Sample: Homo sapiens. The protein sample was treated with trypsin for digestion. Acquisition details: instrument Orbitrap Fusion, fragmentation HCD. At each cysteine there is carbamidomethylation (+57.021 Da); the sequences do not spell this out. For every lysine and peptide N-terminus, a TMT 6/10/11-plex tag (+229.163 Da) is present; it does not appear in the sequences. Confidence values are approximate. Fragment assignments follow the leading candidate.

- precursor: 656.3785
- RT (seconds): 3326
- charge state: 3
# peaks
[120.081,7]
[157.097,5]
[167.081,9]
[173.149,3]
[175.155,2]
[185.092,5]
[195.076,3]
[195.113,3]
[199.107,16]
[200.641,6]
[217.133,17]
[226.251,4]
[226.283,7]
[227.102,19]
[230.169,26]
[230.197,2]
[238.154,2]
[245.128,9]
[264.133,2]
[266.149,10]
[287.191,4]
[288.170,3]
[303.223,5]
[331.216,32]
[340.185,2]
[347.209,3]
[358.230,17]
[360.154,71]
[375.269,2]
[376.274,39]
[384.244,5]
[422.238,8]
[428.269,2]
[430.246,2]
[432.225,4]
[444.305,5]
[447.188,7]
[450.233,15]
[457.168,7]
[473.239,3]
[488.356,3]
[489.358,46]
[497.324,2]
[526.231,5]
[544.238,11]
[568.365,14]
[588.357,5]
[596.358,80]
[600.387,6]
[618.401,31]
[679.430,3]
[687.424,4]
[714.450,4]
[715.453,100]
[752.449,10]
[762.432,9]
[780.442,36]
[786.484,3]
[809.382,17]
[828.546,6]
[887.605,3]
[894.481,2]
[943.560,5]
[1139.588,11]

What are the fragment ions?
120.081	imm F
157.097	internal PS-CO
167.081	internal PS-H2O
185.092	internal PS
195.113	internal PP
199.107	internal PE-CO
217.133	internal PF-CO
227.102	internal PE
230.169	intact tag
245.128	internal PF
266.149	internal PPA
303.223	a1
331.216	b1
340.185	internal LPE
358.230	y4++
360.154	internal PFD
376.274	y1
428.269	b2
447.188	internal SPFD
450.233	internal PPAPS
473.239	internal PFDL
489.358	y2
497.324	a3
544.238	internal PSPFD
568.365	a4
596.358	b4
600.387	y3-H2O
618.401	y3
715.453	y4
752.449	a6
762.432	b6-H2O
780.442	b6
943.560	y6
1139.588	b9

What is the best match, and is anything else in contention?
TPPAPSPFDLPELK
Reliability: firm, 99%
Alternatives: none found

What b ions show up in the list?
b1, b2, b4, b6 and b9.

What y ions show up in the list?
y1, y2, y3, y4 and y6.

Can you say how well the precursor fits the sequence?
We calculate m/z 656.3800, so the error is -2.3 ppm.